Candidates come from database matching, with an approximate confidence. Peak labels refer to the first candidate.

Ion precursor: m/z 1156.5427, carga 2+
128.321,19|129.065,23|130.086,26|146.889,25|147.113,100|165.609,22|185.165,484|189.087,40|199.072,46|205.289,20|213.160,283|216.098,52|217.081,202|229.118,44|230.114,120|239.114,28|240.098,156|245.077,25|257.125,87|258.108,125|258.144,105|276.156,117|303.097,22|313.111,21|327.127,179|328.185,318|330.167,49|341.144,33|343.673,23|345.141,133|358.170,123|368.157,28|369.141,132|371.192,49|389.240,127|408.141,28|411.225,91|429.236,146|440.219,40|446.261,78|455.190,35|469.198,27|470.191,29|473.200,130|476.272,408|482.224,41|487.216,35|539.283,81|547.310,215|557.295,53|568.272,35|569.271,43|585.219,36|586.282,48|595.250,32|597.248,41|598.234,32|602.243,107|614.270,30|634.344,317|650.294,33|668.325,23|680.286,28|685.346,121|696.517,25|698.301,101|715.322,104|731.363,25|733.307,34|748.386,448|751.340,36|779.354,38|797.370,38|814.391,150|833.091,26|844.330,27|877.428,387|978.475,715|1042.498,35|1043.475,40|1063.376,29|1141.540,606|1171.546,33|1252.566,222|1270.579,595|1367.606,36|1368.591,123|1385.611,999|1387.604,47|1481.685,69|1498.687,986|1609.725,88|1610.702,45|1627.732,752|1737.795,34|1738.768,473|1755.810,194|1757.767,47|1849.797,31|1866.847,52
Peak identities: 147.113 -> y1 +K; 276.156 -> y2 +E; 389.240 -> y3 +L; 476.272 -> y4 +S; 547.310 -> y5 +A; 634.344 -> y6 +S; 748.386 -> y7 +N; 877.428 -> y8 +E; 978.475 -> y9 +T; 1141.540 -> y10 +Y; 1270.579 -> y11 +E; 1385.611 -> y12 +D; 1498.687 -> y13 +L; 1627.732 -> y14 +E; 1755.810 -> y15 +Q; 213.160 -> b2 +VI; 328.185 -> b3 +D; 429.236 -> b4 +T; 557.295 -> b5 +Q; 685.346 -> b6 +Q; 814.391 -> b7 +E; 1042.498 -> b9 +LD; 1171.546 -> b10 +E; 130.086 -> y1-NH3; 258.144 -> y2-H2O; 731.363 -> y7-NH3; 1252.566 -> y11-H2O; 1367.606 -> y12-H2O; 1368.591 -> y12-NH3; 1609.725 -> y14-H2O; 1610.702 -> y14-NH3; 1737.795 -> y15-H2O; 1738.768 -> y15-NH3; 1866.847 -> y16-NH3; 411.225 -> b4-H2O; 539.283 -> b5-H2O; 668.325 -> b6-NH3; 797.370 -> b7-NH3; 185.165 -> a2; 189.087 -> internal DT-CO; 199.072 -> internal DT-H2O; 217.081 -> internal DT; 229.118 -> internal ID; 230.114 -> internal TQ; 240.098 -> internal QE-H2O; 245.077 -> internal DE; 257.125 -> internal QQ; 258.108 -> internal QE; 330.167 -> internal IDT; 345.141 -> internal DTQ; 358.170 -> internal TQQ; 371.192 -> internal QEL; 408.141 -> internal DEY; 473.200 -> internal DTQQ; 487.216 -> internal TQQE
Peptide matches:
1. VIDTQQELDEYTENSASLEK | confident, 99%
PTMs: none | Molecular formula: C97H154N24O41 | Monoisotopic mass: 2311.0703 Da | Intensity explained: 85% | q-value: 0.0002 | Neutral mass: 2311.071 Da | Order not fixed by the main ion series: V1-I2

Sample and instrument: The study covers Spodoptera frugiperda and Trichoplusia ni. Recorded for this sample: strain: High Five; material: cells; extract: tryptic peptides, high pH reversed-phase prefractionated; method: MaxQuant Andromeda peak list, HCD FTMS. Digested with trypsin. The peak lists were processed by MaxQuant, which moves fragments of known charge to their 1+ m/z.